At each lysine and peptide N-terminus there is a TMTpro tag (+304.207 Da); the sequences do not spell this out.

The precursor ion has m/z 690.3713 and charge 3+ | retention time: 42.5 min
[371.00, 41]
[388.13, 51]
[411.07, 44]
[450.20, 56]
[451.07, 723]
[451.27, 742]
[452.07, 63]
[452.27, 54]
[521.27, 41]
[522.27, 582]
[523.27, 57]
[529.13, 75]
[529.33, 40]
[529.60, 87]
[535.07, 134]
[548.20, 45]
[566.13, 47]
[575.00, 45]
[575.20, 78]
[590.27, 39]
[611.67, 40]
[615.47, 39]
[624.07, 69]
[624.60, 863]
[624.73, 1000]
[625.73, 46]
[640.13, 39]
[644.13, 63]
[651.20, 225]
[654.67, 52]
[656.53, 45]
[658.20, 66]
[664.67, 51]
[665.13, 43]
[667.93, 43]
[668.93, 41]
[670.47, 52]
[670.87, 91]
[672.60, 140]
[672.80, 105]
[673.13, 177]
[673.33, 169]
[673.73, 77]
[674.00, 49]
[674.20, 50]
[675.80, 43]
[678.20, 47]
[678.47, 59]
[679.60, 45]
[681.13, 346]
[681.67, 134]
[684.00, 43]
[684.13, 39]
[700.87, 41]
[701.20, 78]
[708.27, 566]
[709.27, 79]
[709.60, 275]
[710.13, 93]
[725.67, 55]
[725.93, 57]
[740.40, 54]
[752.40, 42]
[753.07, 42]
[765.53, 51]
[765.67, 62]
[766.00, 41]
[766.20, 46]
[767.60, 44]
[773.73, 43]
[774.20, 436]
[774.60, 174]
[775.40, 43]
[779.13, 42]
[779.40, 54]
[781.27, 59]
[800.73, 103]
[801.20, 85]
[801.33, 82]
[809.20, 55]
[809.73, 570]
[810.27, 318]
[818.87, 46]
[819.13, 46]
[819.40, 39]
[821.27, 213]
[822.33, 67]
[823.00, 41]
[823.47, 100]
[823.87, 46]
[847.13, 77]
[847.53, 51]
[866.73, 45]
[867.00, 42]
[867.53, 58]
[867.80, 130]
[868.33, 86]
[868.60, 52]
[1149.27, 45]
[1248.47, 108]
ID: DDPSQSTNVLGEAK
Chance of being right: 0.99
Theoretical neutral mass: 2068.0934 Da | Explained intensity: 45% | Bonds covered: 8 of 13 | Source protein: Immunoglobulin G-binding protein A (spa, P38507) | Species: Staphylococcus aureus | Residues whose order the peaks leave open: D1-D2, P3-Q5, S6-N8
Peaks accounted for:
451.27 → y1
522.27 → y2
523.27 → y2 isotope
535.07 → b2
624.73 → b9++
651.20 → y3
681.13 → b10++
708.27 → y4
709.27 → y4 isotope
709.60 → b11++
774.20 → b12++
800.73 → b13-H2O++
809.73 → b13++
821.27 → y5
822.33 → y5 isotope
847.13 → b5
1149.27 → b8
1248.47 → b9

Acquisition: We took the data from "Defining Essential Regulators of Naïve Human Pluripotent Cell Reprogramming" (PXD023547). organism=Homo sapiens. Conditions of this sample: material: pluripotent stem cell chromatin; extract: anti-PCGF3+5 chromatin immunoprecipitation (RIME). Enzyme used for proteolysis: trypsin. Acquired on Orbitrap Fusion Lumos with CID. Fragment masses are of low resolution, good to about 0.5 m/z.